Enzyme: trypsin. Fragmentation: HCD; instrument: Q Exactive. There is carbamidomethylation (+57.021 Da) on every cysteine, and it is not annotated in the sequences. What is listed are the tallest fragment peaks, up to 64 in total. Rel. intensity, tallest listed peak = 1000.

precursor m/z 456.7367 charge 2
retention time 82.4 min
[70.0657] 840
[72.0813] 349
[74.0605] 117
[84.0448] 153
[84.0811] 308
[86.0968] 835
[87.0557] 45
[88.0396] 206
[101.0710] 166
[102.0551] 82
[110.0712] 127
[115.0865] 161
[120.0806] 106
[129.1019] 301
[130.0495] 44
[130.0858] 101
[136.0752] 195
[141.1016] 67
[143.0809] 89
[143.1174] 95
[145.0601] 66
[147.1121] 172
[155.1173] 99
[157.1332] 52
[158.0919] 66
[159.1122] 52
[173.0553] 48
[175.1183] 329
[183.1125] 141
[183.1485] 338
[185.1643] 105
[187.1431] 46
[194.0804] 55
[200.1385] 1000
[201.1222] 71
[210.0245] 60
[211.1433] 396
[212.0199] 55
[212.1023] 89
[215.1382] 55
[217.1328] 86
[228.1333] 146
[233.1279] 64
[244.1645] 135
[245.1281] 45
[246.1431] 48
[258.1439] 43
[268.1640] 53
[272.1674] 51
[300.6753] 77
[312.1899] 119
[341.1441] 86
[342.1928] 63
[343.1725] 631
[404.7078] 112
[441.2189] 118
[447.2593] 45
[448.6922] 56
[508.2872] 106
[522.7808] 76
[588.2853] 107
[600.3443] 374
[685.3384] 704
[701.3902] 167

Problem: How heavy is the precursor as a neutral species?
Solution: Evaluating 2 × (m/z − 1.00728) gives 911.459 Da.

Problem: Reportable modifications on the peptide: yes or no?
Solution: No, none.

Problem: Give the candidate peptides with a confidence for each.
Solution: NLPFHER [0.90]

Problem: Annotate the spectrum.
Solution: [(175.12, "y1"), (441.22, "y3"), (588.29, "y4"), (685.34, "y5"), (343.17, "y5++"), (228.13, "b2"), (158.09, "y1-NH3"), (87.06, "a1"), (200.14, "a2"), (183.15, "int LP-CO"), (211.14, "int LP"), (217.13, "int PF-CO"), (245.13, "int PF"), (70.07, "immonium P"), (84.04, "immonium E-H2O"), (86.10, "immonium L/I"), (102.06, "immonium E"), (110.07, "immonium H"), (120.08, "immonium F")]

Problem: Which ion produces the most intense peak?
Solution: The ion a2 accounts for m/z 200.1385: the first 2 residues (NL), charge 1+, minus CO.

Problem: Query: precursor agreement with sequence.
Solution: We calculate m/z 456.7380, so the error is -2.7 ppm.

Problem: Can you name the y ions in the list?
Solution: y1, y3, y4 and y5.

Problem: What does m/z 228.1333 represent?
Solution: m/z 228.1333 is identified as b2, representing the first 2 residues (NL), charge 1+.